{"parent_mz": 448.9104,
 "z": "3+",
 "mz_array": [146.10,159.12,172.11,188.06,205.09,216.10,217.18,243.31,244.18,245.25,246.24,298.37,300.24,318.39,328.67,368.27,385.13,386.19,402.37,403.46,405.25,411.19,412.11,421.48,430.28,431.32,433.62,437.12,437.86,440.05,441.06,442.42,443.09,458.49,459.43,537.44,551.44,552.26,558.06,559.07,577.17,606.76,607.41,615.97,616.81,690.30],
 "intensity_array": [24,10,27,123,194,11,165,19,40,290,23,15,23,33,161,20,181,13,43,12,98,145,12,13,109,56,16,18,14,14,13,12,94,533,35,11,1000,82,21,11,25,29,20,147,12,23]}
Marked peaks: b3+ at 244.18, y6++ at 328.67, y7++ at 385.13, y10+++ or y3-NH3+ at 411.19, b4+ at 430.28, precursor-H2O+++ at 443.09, y8++ at 458.49, y9++ at 551.44, y10++ at 615.97, b6+ at 690.30
Top candidate: GGEWFLGLGRPR [99%]
Elemental formula: C62H93N19O15
Mass error: -0.4 ppm
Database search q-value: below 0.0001
Organism: Bemisia tabaci
Neutral mass: 1343.709 Da
Order not shown by the fragments: G7-R12

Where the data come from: Biological source: Bemisia tabaci. Experimental condition: material: whole adult insects; medium: cotton seedlings. The sample was digested using trypsin. Spectrometer: LTQ Orbitrap Velos. The fragment scans are low resolution (about ±0.5 m/z).